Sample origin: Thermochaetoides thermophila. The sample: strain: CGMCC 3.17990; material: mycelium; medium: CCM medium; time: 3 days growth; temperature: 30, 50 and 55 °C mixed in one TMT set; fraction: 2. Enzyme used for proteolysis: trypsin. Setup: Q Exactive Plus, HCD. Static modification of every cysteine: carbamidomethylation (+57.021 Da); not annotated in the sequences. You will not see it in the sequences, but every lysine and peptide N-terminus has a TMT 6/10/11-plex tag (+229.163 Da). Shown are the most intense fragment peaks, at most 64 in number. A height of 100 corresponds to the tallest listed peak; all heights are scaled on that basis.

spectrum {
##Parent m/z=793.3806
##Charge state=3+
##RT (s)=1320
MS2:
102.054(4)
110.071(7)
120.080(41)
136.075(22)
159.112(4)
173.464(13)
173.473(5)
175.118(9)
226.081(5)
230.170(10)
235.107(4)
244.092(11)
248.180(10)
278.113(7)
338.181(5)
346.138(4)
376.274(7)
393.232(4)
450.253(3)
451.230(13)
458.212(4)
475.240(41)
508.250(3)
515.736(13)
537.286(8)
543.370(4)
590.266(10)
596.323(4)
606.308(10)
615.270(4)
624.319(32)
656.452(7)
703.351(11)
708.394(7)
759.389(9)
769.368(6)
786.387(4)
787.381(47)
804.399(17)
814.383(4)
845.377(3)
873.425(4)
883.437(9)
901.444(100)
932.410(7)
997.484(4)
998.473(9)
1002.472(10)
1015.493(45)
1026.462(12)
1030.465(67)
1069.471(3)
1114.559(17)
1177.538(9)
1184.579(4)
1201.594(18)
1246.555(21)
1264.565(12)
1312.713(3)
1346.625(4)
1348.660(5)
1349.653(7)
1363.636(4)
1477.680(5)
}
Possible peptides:
1) YGSSYNEFSVNPTLDHYR - 99%
Modifications: only the fixed ones | Explained intensity: 85% | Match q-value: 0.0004 | From protein: DUF2433 domain-containing protein (CTHT_0043510, G0S8V0) | Neutral mass: 2377.120 Da | Order taken from the database: N6-E7
Assigned peaks: y1 175.118; y2 338.181; y3 475.240; y4 590.266; y5 703.351; y6 804.399; y7 901.444; y7(2+) 451.230; y8 1015.493; y8(2+) 508.250; y9 1114.559; y10 1201.594; y11 1348.660; b1 393.232; b2 450.253; b3 537.286; b4 624.319; b5 787.381; b7 1030.465; b8 1177.538; b9 1264.565; b10 1363.636; b11 1477.680; y3-NH3 458.212; y6-H2O 786.387; y7-H2O 883.437; y8-H2O 997.484; y8-NH3 998.473; b4-H2O 606.308; b5-H2O 769.368; b9-H2O 1246.555; a4 596.323; a5 759.389; a7 1002.472; int(NE-H2O) 226.081; int(FS) 235.107; int(NE) 244.092; int(YN) 278.113; imm E 102.054; imm H 110.071; imm F 120.080; imm Y 136.075; intact tag 230.170; y11+i 1349.653